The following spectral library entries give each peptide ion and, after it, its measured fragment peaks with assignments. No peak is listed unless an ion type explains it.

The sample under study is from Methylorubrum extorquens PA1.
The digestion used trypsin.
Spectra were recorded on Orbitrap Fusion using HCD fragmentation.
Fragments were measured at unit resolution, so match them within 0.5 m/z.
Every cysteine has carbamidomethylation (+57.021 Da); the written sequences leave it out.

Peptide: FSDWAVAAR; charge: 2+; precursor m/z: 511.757
```
487.28	1.00 <y5>
788.51	0.70 <y7>
673.41	0.66 <y6>
416.23	0.59 <y4>
207.07	0.55 <a2>
875.51	0.41 <y8>
235.09	0.31 <b2>
317.12	0.31 <y3>
159.06	0.26 <immonium W>
332.12	0.22 <b3-H2O>
350.18	0.21 <b3>
175.07	0.18 <y1>
488.27	0.18 <y5+i>
789.47	0.16 <y7+i>
674.43	0.13 <y6+i>
508.23	0.10 <a4>
246.15	0.09 <y2>
876.51	0.09 <y8+i>
217.05	0.08 <b2-H2O>
857.50	0.07 <y8-H2O>
607.31	0.07 <b5>
```
P(correct): 0.99

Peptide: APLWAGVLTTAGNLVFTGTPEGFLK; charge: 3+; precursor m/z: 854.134
```
683.64	1.00 <b14(2+)>
1096.58	0.53 <y10>
690.41	0.51 <y6>
1097.57	0.46 <y10+i>
848.57	0.45 <y8>
691.47	0.29 <y6+i>
949.58	0.29 <y9>
695.41	0.23 <b7>
1196.72	0.21 <y23(2+)>
120.20	0.19 <immonium F>
950.62	0.18 <y9+i>
468.37	0.17 <b4>
539.35	0.15 <b5>
1195.74	0.14 <y11>
260.18	0.13 <y2>
808.52	0.13 <b8>
1079.62	0.11 <y10-NH3>
1078.70	0.10 <y10-H2O>
596.26	0.10 <b6>
282.09	0.09 <b3>
```
P(correct): 0.99